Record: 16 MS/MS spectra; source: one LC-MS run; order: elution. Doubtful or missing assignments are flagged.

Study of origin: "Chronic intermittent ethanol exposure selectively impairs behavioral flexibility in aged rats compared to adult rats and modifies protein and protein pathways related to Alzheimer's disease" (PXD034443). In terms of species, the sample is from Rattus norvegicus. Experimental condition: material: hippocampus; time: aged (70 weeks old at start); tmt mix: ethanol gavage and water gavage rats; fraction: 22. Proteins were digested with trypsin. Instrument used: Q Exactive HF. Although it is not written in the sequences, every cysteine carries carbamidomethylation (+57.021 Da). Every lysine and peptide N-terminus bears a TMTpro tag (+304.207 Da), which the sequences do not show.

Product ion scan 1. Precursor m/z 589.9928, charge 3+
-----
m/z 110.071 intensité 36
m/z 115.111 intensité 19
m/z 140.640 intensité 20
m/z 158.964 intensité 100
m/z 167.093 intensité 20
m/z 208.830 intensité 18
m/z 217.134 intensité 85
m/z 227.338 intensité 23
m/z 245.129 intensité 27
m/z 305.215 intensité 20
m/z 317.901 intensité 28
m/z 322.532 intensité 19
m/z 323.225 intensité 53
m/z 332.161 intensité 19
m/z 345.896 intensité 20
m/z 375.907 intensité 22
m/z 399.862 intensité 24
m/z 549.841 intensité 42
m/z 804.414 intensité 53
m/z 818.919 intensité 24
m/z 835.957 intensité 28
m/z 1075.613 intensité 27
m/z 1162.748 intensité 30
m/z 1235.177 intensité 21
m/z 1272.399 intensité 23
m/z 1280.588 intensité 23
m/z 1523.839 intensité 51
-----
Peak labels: no ion series assigned
Suggested sequence: unknown

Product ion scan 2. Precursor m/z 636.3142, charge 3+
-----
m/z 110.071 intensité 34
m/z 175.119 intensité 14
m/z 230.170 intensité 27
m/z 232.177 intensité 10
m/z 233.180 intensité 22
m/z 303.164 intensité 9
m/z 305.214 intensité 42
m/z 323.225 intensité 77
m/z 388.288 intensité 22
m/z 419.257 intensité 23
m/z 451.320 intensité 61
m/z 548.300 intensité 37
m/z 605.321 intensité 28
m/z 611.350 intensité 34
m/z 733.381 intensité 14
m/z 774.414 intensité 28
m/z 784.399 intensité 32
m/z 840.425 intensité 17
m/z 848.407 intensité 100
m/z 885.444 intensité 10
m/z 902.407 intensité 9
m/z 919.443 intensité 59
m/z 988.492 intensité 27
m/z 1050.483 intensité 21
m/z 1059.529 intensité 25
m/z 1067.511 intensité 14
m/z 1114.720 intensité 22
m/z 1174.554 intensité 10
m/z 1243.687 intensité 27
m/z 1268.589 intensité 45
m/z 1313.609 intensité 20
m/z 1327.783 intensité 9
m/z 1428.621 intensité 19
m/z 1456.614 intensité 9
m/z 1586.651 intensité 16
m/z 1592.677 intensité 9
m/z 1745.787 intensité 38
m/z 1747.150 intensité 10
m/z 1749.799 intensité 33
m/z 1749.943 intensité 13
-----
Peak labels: no ion series assigned
Suggested sequence: unassigned

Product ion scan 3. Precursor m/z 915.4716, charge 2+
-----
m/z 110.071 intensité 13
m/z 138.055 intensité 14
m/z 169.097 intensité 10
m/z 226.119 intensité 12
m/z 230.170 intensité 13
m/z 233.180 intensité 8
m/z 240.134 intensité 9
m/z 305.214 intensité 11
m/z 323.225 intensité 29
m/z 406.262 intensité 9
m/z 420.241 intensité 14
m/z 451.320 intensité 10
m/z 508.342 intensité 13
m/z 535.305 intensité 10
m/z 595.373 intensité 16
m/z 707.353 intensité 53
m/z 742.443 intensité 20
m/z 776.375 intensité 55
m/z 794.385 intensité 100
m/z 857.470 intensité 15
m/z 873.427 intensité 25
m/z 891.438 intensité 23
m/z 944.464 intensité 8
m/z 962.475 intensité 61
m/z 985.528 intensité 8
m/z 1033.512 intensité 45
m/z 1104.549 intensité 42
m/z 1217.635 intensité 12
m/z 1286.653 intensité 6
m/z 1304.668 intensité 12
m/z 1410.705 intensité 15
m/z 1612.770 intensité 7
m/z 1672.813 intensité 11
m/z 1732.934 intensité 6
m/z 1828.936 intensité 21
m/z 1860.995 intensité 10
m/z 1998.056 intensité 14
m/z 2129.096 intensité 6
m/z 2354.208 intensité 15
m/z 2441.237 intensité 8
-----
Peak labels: no ion series assigned
Suggested sequence: no confident match

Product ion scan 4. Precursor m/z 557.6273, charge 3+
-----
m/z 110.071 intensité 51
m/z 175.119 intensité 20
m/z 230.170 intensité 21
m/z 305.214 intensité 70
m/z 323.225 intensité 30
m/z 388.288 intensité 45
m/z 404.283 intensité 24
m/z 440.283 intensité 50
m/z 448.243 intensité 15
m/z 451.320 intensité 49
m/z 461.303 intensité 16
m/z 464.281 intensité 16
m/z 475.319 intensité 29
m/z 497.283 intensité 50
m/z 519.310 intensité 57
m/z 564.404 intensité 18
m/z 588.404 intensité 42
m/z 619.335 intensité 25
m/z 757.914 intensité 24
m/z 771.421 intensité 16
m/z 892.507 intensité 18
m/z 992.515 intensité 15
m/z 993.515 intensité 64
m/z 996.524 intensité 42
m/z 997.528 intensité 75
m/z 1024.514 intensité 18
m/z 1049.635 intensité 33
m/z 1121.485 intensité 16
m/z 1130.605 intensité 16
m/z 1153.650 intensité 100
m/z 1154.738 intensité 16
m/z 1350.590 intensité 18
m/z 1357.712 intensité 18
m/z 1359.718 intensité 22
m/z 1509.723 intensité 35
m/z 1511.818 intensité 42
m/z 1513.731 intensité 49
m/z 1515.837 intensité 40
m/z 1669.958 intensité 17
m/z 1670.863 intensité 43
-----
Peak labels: no ion series assigned
Suggested sequence: none found

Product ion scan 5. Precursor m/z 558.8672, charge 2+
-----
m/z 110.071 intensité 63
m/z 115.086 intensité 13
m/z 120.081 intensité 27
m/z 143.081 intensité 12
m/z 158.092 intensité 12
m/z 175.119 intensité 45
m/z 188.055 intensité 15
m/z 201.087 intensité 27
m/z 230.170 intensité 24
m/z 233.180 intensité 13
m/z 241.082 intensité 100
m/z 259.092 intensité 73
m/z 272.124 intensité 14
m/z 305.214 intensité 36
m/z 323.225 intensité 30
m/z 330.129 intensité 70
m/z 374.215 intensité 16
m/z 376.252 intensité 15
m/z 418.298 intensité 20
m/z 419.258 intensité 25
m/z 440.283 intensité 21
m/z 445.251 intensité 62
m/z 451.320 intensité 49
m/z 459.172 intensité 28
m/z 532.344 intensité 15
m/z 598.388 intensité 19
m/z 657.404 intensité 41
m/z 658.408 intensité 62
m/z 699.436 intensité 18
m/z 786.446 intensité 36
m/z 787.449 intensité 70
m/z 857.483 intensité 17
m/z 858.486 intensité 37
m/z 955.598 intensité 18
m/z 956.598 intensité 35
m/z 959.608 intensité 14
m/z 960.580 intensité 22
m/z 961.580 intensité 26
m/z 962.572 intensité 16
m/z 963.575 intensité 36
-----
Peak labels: no ion series assigned
Suggested sequence: unassigned

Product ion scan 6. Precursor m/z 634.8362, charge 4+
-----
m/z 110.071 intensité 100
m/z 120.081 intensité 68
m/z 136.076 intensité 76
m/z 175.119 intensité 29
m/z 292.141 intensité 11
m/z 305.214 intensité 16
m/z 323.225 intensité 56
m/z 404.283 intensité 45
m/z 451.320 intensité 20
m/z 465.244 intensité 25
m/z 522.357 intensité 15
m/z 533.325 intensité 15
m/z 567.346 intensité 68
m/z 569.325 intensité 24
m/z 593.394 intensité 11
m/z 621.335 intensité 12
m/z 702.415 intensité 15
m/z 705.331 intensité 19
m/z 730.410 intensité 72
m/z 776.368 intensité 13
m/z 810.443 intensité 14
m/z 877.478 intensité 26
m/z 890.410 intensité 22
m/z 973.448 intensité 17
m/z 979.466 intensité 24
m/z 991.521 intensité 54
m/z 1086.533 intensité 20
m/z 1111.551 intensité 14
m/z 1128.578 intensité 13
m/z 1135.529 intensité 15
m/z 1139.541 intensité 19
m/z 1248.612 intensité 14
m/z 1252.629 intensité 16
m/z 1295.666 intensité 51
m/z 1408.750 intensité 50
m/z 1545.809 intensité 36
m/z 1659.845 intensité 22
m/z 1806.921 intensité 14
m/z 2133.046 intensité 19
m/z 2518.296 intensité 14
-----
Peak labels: no ion series assigned
Suggested sequence: unassigned

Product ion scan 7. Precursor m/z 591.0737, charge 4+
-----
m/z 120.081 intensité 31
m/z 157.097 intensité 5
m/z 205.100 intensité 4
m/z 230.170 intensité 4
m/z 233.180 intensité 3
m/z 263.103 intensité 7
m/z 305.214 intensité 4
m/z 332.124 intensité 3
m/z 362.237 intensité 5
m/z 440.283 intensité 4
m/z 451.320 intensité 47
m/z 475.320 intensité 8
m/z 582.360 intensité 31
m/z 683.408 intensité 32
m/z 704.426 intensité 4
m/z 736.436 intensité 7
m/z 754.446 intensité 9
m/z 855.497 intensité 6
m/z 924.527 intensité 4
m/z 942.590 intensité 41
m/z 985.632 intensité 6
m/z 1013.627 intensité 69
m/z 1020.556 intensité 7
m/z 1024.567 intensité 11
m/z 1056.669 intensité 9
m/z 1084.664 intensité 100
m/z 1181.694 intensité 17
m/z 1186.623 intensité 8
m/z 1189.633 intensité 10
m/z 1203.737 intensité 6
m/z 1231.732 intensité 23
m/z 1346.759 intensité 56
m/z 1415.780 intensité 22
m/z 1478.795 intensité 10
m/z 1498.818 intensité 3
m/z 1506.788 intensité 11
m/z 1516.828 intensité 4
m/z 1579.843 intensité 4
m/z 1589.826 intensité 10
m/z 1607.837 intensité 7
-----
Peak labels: no ion series assigned
Suggested sequence: no peptide assigned

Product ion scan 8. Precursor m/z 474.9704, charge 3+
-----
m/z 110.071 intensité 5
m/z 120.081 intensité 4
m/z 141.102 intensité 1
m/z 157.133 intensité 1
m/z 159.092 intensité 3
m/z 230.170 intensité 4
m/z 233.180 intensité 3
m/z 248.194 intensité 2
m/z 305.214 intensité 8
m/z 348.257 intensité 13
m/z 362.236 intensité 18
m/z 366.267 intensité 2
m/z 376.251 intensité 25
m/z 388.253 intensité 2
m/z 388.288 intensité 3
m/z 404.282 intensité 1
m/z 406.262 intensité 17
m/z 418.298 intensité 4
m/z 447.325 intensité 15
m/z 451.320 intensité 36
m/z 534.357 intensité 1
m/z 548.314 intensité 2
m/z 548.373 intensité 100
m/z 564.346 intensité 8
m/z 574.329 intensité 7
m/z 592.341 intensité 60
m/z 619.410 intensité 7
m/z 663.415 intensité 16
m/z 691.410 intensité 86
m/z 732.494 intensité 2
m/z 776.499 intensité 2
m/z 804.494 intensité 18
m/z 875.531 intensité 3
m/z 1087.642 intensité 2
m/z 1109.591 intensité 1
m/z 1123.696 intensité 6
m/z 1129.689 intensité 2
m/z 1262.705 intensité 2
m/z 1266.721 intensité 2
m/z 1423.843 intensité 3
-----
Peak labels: [(548.37, "y2"), (691.41, "b3"), (592.34, "b2"), (451.32, "y1"), (804.49, "b4"), (406.26, "b1"), (663.42, "a3"), (305.21, "intact tag"), (564.35, "a2"), (619.41, "y3"), (574.33, "b2-H2O"), (875.53, "b5"), (159.09, "immonium W"), (732.49, "y4"), (776.50, "a4")]
Suggested sequence: TWVLAPK, 98%
Mods: only the fixed ones
Elemental formula: C56[13C]14H113N11[15N]4O15
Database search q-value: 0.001
Source protein: Gamma-aminobutyric acid receptor subunit gamma-1 (Gabrg1, P23574)
Species: Rattus norvegicus

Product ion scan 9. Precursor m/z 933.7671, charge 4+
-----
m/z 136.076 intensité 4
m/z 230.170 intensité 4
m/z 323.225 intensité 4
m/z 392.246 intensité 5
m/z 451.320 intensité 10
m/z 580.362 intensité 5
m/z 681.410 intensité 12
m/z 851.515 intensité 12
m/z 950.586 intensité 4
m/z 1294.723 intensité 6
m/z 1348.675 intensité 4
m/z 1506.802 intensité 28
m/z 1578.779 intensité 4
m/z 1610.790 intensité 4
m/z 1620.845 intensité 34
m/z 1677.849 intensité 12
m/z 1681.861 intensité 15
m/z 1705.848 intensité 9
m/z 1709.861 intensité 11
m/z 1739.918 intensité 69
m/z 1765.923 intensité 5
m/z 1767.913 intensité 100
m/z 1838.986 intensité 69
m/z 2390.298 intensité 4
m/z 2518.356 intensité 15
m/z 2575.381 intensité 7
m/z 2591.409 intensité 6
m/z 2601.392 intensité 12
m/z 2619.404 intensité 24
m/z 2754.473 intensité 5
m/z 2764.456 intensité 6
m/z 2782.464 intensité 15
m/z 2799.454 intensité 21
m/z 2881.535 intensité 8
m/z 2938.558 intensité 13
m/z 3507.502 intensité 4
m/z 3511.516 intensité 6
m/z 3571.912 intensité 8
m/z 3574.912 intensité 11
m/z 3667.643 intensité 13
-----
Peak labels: no ion series assigned
Suggested sequence: not identified

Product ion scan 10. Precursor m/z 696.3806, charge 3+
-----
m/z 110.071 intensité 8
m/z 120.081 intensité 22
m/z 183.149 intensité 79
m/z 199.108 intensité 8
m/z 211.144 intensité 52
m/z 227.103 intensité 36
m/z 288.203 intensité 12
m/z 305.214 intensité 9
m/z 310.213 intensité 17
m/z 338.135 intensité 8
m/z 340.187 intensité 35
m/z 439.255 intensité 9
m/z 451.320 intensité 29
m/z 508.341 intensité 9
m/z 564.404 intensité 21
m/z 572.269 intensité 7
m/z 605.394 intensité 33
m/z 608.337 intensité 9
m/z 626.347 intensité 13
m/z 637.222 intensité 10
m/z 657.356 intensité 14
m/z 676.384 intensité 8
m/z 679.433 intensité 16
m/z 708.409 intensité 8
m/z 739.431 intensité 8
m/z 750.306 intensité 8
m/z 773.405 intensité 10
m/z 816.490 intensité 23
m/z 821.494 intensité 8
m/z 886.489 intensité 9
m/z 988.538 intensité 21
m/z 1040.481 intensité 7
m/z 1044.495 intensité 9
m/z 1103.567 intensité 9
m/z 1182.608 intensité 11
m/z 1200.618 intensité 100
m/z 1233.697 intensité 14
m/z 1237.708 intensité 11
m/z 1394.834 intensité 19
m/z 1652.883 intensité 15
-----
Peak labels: no ion series assigned
Suggested sequence: no reliable match

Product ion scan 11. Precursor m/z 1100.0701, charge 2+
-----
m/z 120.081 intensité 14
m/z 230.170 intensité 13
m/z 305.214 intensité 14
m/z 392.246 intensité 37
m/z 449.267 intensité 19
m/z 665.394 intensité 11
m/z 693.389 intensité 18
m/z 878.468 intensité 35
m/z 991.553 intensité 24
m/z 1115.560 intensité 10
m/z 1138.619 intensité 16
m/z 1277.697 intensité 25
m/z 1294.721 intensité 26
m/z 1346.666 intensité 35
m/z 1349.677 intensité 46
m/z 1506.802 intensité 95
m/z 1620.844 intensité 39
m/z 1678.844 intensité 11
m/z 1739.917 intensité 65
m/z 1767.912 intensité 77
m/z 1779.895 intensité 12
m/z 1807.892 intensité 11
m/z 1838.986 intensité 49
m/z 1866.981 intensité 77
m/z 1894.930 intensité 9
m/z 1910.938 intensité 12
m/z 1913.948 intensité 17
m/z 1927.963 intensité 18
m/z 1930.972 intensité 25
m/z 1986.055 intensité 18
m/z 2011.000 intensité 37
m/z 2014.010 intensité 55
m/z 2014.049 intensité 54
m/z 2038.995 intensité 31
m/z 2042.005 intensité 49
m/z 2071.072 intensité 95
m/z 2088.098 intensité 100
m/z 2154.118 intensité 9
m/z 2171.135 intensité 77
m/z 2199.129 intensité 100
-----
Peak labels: no ion series assigned
Suggested sequence: unknown

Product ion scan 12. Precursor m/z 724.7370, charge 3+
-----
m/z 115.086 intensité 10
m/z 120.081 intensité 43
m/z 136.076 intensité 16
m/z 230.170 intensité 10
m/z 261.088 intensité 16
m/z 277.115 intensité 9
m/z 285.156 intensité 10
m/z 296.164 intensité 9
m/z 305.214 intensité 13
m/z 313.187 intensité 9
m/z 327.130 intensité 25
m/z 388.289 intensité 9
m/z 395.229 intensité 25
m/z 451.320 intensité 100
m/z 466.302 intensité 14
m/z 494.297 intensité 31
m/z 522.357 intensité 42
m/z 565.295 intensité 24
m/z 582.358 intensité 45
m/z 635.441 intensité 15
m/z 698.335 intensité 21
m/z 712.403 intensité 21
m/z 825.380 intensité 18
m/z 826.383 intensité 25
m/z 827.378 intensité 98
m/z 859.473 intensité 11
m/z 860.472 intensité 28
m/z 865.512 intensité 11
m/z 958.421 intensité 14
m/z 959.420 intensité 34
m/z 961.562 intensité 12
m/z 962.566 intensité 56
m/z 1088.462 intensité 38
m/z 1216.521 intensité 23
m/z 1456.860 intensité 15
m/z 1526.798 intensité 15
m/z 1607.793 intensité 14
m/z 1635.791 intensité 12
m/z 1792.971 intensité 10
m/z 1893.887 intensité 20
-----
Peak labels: no ion series assigned
Suggested sequence: unassigned

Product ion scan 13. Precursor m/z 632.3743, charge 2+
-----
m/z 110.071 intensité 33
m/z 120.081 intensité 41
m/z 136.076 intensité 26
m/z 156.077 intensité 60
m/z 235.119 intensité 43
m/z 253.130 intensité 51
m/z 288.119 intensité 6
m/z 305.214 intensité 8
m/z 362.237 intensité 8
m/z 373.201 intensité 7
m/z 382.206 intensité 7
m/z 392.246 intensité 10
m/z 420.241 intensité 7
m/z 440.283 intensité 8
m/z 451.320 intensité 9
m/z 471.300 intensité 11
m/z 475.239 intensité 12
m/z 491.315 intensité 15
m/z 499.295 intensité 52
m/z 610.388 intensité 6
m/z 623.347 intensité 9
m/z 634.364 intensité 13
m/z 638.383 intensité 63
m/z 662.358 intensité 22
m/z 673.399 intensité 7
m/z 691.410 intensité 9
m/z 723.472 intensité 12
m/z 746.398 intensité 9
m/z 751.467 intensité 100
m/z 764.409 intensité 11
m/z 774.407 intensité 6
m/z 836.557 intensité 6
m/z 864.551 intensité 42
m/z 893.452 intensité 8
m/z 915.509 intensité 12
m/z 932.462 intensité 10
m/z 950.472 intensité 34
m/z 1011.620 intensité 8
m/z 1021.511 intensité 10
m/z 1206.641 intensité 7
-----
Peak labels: no ion series assigned
Suggested sequence: unidentified

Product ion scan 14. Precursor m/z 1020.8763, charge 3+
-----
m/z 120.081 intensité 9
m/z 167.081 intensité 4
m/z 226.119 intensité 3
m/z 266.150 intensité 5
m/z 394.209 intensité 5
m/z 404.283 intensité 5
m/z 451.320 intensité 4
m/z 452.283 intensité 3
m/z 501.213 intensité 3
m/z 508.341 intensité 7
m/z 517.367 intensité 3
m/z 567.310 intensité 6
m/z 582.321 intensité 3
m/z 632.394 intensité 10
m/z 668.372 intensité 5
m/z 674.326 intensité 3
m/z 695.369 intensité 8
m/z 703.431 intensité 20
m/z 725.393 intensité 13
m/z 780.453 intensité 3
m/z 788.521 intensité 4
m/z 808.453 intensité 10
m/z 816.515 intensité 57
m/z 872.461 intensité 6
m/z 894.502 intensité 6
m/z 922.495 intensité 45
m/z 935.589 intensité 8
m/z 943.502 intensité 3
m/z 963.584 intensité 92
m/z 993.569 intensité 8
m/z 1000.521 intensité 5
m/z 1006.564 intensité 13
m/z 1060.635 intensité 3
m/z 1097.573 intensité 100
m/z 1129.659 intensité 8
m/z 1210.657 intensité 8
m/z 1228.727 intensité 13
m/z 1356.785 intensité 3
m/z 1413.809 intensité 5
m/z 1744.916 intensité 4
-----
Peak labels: no ion series assigned
Suggested sequence: no confident match

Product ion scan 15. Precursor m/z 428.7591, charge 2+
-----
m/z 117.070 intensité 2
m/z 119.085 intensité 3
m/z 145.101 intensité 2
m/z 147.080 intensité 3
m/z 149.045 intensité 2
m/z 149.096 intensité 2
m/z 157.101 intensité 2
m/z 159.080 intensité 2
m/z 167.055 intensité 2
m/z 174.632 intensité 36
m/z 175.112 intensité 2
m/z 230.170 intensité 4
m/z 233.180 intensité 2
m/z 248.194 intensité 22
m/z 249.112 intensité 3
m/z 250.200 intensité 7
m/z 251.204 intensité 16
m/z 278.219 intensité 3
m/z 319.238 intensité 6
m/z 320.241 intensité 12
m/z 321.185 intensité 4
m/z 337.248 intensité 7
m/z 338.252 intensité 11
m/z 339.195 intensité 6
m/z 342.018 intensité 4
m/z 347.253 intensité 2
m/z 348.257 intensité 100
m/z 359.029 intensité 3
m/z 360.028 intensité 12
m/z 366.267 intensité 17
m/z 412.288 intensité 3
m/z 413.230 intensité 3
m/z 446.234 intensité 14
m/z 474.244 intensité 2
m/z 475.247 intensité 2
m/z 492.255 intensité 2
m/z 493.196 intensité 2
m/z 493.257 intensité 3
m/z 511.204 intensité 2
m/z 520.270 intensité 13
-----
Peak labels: no ion series assigned
Suggested sequence: unassigned

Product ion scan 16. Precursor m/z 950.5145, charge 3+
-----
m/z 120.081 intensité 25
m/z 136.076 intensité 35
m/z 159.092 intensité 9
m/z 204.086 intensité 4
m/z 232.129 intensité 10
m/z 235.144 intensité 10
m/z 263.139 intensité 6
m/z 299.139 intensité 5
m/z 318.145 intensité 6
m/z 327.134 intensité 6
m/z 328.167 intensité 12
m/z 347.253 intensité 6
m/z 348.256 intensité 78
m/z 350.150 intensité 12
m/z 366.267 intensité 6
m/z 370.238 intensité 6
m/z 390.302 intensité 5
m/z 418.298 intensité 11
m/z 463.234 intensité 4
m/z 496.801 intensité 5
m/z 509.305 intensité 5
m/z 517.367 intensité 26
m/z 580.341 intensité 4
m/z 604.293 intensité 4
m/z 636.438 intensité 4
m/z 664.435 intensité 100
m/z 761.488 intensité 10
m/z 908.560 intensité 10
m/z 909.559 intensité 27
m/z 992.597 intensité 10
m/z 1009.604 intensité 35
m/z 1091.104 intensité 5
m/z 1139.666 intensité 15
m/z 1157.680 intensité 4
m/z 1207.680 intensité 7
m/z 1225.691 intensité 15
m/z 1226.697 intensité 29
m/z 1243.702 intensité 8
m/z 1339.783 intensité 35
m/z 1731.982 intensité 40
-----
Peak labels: [(664.44, "b3"), (136.08, "immonium Y"), (1009.60, "b6"), (517.37, "b2"), (120.08, "immonium F"), (1225.69, "b8-H2O"), (350.15, "int YW"), (418.30, "b1"), (761.49, "b4"), (908.56, "b5"), (232.13, "y2"), (235.14, "int VY-CO"), (159.09, "immonium W"), (1243.70, "b8"), (263.14, "int VY"), (327.13, "int YY"), (299.14, "int YY-CO"), (390.30, "a1"), (636.44, "a3"), (463.23, "int YWL")]
Suggested sequence: IVFPFTFSLFNLVYWLYYVN, 90%
Mods: only the fixed ones
Elemental formula: C141[13C]7H202N24[15N]2O31
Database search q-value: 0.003
Source protein: Gamma-aminobutyric acid receptor subunit beta-3 (Gabrb3, P63079)
Species: Rattus norvegicus